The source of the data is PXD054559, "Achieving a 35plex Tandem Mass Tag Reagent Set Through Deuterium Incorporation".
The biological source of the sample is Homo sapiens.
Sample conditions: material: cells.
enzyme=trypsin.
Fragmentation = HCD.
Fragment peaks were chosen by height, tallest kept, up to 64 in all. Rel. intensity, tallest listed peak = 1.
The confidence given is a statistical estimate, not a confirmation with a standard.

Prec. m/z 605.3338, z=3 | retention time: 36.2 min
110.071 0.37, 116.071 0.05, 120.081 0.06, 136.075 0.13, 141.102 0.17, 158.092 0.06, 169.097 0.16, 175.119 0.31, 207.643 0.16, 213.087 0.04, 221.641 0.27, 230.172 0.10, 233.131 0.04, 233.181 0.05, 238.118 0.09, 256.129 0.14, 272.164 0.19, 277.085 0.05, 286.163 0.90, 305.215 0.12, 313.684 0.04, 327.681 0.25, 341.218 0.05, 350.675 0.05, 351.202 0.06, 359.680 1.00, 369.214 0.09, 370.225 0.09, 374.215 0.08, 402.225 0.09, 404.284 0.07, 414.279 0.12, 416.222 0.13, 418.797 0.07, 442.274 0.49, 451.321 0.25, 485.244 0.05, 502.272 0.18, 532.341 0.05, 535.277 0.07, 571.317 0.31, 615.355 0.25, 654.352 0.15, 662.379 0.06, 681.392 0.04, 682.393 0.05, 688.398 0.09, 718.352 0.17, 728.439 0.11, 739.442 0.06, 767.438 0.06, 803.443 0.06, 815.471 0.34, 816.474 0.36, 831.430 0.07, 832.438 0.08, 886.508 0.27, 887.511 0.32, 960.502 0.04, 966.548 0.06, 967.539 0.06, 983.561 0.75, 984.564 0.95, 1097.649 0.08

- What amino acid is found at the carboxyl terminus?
  It is arginine (R).

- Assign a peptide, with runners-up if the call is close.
  (tmtpro)-HEM(ox)LPASLIQAQR
Certainty: 0.99

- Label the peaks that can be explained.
  y1+ +R at 175.119; y3+ +AQ at 374.215; y4+ +Q at 502.272; y5+ +I at 615.355; y6+ +L at 728.439; y7+ +S at 815.471; y8+ +A at 886.508; y9+ +P at 983.561; b1+ +(tmtpro)-H at 442.274; b1++ at 221.641; b2+ +E at 571.317; b2++ at 286.163; b3+ +M(ox) at 718.352; b3++ at 359.680; b4+ +L at 831.430; b4++ at 416.222; y1-NH3+ at 158.092; y4-NH3+ at 485.244; y9-NH3+ at 966.548; b3-CH4SO+ at 654.352; b3-H2O++ at 350.675; b4-CH4SO+ at 767.438; a1+ at 414.279; a4+ at 803.443; internal PA-CO at 141.102; internal PA at 169.097; internal PAS-H2O at 238.118; internal PAS at 256.129; internal EM(ox) at 277.085; internal LPAS at 369.214; imm(H) at 110.071; intact tag at 305.215; y7+ 13C at 816.474

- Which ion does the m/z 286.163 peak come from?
  At m/z 286.163 the ion is b2++, which denotes the first 2 residues (HE), charge 2+.